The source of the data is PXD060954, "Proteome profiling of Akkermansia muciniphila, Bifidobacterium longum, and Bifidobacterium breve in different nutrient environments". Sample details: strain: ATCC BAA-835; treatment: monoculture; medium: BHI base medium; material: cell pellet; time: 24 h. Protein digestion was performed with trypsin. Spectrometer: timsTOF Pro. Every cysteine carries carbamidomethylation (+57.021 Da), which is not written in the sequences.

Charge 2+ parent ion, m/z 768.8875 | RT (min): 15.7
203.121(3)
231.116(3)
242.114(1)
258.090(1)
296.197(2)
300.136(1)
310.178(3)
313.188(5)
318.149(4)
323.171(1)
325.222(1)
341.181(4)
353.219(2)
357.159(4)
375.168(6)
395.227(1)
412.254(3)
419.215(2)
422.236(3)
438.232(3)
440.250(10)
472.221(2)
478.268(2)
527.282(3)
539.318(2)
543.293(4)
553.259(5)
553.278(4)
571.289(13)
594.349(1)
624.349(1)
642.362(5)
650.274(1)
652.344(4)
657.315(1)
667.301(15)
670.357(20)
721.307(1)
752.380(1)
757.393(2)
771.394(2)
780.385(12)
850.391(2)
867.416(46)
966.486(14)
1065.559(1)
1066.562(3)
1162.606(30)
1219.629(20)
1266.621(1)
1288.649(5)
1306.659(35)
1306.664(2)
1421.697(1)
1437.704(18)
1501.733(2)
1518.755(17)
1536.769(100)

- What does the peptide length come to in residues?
  Residue count: 14.

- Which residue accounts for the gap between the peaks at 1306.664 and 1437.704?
  That is a gap of 131.040, so it matches methionine (M) (residue mass 131.040).

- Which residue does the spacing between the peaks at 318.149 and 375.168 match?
  A difference of 57.019 is observed; it matches glycine (G), residue mass 57.021.

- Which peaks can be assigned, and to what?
  1536.769: precursor | 867.416: y(7) | 1162.606: y(10) | 1219.629: y(11) | 670.357: b(7) | 1437.704: y(13) | 667.301: y(5) | 966.486: y(8) | 571.289: b(6) | 780.385: y(6) | 375.168: b(4) | 553.259: y(4) | 642.362: a(7) | 1288.649: y(12)-H2O | 543.293: a(6) | 553.278: b(6)-H2O | 652.344: b(7)-H2O | 341.181: int(SGPV) | 318.149: b(3) | 357.159: b(4)-H2O | 438.232: y(3) | 203.121: a(2) | 310.178: y(2) | 231.116: b(2) | 757.393: b(8) | 353.219: int(GPVV) | 1306.664: y(12) | 472.221: b(5) | 296.197: int(PVV) | 850.391: y(7)-NH3 | 1065.559: y(9) | 242.114: int(SGP) | 650.274: y(5)-NH3 | 300.136: b(3)-H2O

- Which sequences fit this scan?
  VMSGPVVSINDQYK
How sure: 99%
Alternatives: none found